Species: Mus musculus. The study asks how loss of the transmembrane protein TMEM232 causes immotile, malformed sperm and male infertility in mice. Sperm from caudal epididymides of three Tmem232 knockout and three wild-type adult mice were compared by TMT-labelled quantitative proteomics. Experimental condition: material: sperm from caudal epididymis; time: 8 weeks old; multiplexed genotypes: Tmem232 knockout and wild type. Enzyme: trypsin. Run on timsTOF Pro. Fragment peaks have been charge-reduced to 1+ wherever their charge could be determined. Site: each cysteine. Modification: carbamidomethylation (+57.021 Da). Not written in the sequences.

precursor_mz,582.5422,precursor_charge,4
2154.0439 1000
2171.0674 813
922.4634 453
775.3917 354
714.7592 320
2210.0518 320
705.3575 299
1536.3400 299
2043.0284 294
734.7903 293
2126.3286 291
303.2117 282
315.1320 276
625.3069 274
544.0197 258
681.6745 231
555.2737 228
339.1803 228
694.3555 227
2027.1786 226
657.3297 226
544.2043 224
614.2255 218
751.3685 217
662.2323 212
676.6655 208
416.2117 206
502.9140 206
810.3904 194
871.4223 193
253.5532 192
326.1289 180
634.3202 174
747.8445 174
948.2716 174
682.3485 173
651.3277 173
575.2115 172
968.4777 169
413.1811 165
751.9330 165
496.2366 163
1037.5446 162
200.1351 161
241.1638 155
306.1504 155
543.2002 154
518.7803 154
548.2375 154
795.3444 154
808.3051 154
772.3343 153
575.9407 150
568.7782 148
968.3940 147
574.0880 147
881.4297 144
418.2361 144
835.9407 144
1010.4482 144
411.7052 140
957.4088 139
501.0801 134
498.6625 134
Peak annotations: 303.2117 is y2 +KR | 418.2361 is y3 +D | 775.3917 is y6 +EDL | 922.4634 is y7 +F | 835.9407 is y13^2+ | 2043.0284 is y17 | 681.6745 is y17^3+ | 705.3575 is y18^3+ +A | 2171.0674 is y19 +G | 2154.0439 is y19-NH3 | 694.3555 is b14-H2O^2+
Proposed peptides:
- GVGAGEADKEIHQIFEDLDKR (probable, 90%)
Theoretical neutral mass: 2326.1553 Da
Bond coverage: 8 of 20
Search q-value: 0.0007
Measured neutral mass: 2326.140 Da